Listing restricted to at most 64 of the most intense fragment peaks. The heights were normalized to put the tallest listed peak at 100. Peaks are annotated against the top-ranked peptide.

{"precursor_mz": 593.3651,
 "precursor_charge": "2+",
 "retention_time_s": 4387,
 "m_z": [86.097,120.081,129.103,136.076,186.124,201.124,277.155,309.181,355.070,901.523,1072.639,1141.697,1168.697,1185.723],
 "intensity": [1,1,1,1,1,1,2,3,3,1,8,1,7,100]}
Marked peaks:
mz,ion
901.523,y7
1185.723,precursor
86.097,imm(L/I)
Likeliest peptide: KRINWRTVL
Match probability: 0.60
Lower-ranked matches: none of these, probability 0.40
Observed mass: 1184.716 Da

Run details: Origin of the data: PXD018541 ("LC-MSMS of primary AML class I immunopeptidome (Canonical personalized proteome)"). The sample material stems from Homo sapiens. Experimental condition: material: xenograft tumor from NSG mouse; clinical group: acute myeloid leukemia; extract: MHC class I peptides. Digestion enzyme: none used. Instrument | Q Exactive HF.